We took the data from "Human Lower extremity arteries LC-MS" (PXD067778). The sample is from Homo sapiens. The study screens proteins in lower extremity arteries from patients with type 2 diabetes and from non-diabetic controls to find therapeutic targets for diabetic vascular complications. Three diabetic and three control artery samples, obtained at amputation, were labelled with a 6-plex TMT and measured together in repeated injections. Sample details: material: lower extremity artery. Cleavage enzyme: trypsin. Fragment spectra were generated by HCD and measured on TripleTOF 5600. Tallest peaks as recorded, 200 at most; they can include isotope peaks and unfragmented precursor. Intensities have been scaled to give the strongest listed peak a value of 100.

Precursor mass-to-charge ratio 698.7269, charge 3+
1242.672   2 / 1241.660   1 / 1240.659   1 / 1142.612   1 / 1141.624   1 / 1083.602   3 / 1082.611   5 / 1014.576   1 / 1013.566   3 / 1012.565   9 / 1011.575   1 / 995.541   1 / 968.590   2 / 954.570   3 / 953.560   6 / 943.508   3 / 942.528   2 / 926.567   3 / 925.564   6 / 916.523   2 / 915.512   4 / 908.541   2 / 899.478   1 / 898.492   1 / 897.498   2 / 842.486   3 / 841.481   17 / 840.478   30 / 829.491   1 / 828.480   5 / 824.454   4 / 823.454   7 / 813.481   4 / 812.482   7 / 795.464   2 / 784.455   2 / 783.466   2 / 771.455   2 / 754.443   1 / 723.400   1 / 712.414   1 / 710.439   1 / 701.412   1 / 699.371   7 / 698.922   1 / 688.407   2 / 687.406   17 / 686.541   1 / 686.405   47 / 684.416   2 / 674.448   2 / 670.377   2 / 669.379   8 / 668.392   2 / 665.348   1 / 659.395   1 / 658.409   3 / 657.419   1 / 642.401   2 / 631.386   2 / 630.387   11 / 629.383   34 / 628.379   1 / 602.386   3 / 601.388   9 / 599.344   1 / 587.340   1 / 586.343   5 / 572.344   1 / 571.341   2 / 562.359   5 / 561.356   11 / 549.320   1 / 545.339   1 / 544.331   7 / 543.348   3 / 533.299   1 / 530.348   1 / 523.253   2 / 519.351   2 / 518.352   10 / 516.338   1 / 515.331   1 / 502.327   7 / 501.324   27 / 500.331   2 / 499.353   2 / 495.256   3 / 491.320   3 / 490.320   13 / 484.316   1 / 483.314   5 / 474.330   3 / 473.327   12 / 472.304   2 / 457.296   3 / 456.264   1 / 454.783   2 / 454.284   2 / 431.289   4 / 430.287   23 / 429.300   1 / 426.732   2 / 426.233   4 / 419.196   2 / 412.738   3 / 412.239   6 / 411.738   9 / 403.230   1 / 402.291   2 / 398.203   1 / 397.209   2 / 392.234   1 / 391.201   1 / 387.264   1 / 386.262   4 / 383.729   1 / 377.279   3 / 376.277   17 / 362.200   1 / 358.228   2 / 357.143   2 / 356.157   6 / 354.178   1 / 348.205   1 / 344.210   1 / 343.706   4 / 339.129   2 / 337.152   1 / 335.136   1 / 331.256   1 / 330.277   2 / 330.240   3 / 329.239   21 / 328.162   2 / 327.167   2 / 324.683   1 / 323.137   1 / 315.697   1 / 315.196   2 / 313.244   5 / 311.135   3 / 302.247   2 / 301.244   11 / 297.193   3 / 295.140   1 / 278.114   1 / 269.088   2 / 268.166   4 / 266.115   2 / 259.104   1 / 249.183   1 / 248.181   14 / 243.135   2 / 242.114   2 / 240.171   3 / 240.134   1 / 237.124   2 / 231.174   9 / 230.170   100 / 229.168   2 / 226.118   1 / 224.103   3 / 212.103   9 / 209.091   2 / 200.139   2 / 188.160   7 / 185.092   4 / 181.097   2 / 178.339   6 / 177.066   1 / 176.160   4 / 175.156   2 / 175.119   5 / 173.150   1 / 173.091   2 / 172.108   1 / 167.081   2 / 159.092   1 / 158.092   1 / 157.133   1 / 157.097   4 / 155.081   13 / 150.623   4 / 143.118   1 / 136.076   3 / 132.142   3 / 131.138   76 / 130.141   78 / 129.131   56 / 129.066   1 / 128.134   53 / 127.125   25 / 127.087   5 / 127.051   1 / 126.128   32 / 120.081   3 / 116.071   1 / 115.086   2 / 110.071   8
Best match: (tmt)-VTAQGPGLEPSGN(-nh3)IANK(tmt) 0.75 or anything else 0.25
What each peak is: 230.170 cleaved tag, 130.141 tag reporter, 131.138 tag reporter, 129.131 tag reporter, 128.134 tag reporter, 686.405 b5, 629.383 b4, 126.128 tag reporter, 840.478 b7, 501.324 b3, 127.125 tag reporter, 430.287 b2, 329.239 b1, 376.277 y1, 687.406 b5 13C, 841.481 b7 13C, 490.320 y2, 155.081 internal-GP, 473.327 a3, 630.387 b4 13C, 561.356 y3, 301.244 a1, 601.388 a4, 231.174 cleaved tag 13C, 212.103 internal-GPG, 1012.565 y8, 669.379 b5-NH3, 502.327 b3 13C, 823.454 b7-NH3, 812.482 a7, 544.331 y3-NH3, 925.564 a8, 953.560 b8, 562.359 y3 13C, 483.314 b3-H2O, 127.087 internal-GP-CO, 828.480 y6, 1082.611 b9, 915.512 y7, 157.097 internal-PS-CO, 431.289 b2 13C, 824.454 b7-NH3 13C, 268.166 internal-PGL, 813.481 a7 13C, 185.092 internal-PS, 132.142 tag reporter 13C, 602.386 a4 13C, 926.567 a8 13C, 330.240 b1 13C, 543.348 y3-H2O, 1013.566 y8 13C, 842.486 b7 13C2, 377.279 y1 13C, 474.330 a3 13C, 491.320 y2 13C, 954.570 b8 13C, 224.103 internal-PSG-H2O, 658.409 a5, 670.377 b5-NH3 13C, 668.392 b5-H2O, 397.209 internal-PGLE, 242.114 internal-PSG, 523.253 internal-PSGN(-nh3)IA, 771.455 y5, 302.247 a1 13C, 916.523 y7 13C, 402.291 a2, 339.129 internal-PSGN(-nh3), 243.135 internal-LE, 631.386 b4 13C2, 167.081 internal-PS-H2O, 674.448 y4, 173.091 internal-TA, 688.407 b5 13C2, 897.498 y7-H2O, 995.541 y8-NH3, 657.419 y4-NH3, 354.178 internal-AQGP, 1014.576 y8 13C2, 545.339 y3-NH3 13C, 829.491 y6 13C, 484.316 b3-H2O 13C